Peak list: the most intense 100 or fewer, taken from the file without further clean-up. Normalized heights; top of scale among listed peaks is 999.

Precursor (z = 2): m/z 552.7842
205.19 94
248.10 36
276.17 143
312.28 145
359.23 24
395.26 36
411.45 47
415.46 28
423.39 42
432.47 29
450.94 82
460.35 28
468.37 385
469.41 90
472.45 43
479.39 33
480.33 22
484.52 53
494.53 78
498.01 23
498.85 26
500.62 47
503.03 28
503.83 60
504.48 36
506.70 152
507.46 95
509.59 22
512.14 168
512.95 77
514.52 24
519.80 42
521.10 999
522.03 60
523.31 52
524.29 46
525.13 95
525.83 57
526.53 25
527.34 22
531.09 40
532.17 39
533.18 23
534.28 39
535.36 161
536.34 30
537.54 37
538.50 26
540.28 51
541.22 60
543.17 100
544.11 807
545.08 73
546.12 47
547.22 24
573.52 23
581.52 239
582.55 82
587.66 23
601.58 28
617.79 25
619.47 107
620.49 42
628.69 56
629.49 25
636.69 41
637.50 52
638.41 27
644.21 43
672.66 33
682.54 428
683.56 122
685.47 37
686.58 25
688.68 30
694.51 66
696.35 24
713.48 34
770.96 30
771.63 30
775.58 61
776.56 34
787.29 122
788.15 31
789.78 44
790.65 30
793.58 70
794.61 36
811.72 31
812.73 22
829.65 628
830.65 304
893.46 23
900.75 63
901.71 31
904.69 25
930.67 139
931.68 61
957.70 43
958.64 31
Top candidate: M(ox)GAFTLGVHR
Est. probability: 0.99
Formula: C48H77N15O13S; Calculated mass: 1103.5546 Da; Error: -0.7 ppm; Bond coverage: 9 of 9; Neutral mass: 1103.554 Da
Marked peaks:
y2 312.28
y3 411.45
y4 468.37
y5 581.52
y6 682.54
y7 829.65
y8++ 450.94
y9 957.70
b2 205.19
b3 276.17
b4 423.39
b6 637.50
b7 694.51
b8 793.58
b9 930.67
b6-H2O 619.47
b8-H2O 775.58
a4 395.26
prec-H2O++ 544.11
y4 M+1 469.41
y5 M+1 582.55
b6-H2O M+1 620.49
b6 M+1 638.41
y6 M+1 683.56
b8-H2O M+1 776.56
b8 M+1 794.61
y7 M+1 830.65
b9 M+1 931.68
y9 M+1 958.64

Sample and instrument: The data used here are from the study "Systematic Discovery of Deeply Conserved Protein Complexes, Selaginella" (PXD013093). The sample analysed here came from Selaginella moellendorffii. Conditions of this sample: run type: fraction series; material: green tissue; extract: native protein extract, size exclusion chromatography; fraction: SEC fraction 20. Enzyme used for proteolysis: trypsin. Spectra were acquired on Orbitrap Fusion Lumos. Fragment tolerance: 0.5 m/z.